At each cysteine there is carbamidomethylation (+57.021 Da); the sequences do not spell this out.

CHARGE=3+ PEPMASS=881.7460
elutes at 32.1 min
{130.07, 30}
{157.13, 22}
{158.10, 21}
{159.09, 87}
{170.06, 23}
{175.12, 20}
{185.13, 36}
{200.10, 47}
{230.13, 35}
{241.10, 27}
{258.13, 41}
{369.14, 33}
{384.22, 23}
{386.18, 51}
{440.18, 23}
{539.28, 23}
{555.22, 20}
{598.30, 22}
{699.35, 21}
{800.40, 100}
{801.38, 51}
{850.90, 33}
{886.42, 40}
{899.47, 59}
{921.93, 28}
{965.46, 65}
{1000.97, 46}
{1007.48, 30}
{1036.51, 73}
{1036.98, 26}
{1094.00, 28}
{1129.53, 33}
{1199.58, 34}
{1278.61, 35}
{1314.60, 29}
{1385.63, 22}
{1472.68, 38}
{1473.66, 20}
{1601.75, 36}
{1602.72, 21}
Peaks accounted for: imm W 159.09, y1 175.12, int AQ 200.10, a2 230.13, b2 258.13, b3 386.18, b5-17 555.22, y5 598.30, y6 699.35, y7 800.40, y14^2+ 801.38, y15^2+ 850.90, y16^2+ 886.42, y8 899.47, y17^2+ 921.93, y18^2+ 965.46, y19^2+ 1000.97, y9 1036.51, y21^2+ 1094.00, y22^2+ 1129.53, y10 1199.58, y11 1314.60, y13 1472.68, y14 1601.75
Peptide matches:
1. WAQADAASAAVESADYHVTTSQHAR (high, 99%)
Precursor mass error: +2.0 ppm
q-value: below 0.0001
Neutral mass: 2642.216 Da

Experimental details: Enzyme used for proteolysis: trypsin. Instrument used: Q Exactive. Fragmentation used: HCD.